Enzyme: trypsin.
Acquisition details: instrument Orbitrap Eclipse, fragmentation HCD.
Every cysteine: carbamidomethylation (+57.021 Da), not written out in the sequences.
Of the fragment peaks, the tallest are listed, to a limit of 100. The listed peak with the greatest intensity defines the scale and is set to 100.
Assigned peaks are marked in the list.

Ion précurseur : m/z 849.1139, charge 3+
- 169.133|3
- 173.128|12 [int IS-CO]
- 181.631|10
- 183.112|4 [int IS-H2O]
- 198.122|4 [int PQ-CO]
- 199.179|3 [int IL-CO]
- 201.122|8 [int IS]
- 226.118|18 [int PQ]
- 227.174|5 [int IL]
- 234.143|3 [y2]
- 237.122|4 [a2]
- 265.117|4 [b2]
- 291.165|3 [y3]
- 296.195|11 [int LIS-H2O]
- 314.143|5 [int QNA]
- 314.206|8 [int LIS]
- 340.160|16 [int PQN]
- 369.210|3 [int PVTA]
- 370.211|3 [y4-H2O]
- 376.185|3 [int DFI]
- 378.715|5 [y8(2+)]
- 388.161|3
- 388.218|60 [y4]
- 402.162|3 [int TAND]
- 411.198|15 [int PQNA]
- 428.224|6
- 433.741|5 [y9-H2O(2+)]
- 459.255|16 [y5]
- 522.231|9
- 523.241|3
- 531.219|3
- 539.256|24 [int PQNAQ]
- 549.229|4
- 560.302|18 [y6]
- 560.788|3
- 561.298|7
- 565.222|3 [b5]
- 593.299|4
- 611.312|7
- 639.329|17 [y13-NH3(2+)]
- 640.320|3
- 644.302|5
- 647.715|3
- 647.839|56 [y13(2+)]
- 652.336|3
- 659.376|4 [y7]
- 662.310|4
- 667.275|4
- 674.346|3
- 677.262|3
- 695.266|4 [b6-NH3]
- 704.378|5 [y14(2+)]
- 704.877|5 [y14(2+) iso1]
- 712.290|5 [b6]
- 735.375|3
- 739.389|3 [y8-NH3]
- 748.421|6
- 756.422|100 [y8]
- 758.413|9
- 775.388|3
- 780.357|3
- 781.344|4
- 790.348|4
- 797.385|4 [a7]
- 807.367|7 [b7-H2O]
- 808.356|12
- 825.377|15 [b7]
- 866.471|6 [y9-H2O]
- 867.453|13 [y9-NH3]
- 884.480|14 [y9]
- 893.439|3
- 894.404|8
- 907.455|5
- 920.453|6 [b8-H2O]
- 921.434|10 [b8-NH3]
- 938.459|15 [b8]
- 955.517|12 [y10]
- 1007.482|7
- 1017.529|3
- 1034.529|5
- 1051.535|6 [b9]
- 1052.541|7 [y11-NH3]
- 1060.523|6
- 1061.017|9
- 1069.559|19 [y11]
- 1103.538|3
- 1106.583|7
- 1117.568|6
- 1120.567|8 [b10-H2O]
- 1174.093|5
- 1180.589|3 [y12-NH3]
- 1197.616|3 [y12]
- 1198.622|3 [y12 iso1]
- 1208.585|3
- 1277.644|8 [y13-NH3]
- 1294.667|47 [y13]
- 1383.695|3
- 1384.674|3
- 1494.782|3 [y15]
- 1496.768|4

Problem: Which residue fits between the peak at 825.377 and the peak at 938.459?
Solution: The gap equals 113.082 and corresponds to leucine or isoleucine (L/I), which has a residue mass of 113.084.

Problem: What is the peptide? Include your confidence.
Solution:
* YTANDFILISLPQNAQPVTAPGSK (99%)

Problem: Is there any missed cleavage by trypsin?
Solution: There are none.

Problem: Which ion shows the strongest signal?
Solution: m/z 756.422 is due to y8, that is, the last 8 residues (PVTAPGSK), charge 1+.

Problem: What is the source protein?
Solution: V-type proton ATPase subunit C (VMA5, P31412), residues 6 to 29.

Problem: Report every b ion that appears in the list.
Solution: b2, b5, b6, b7, b8 and b9.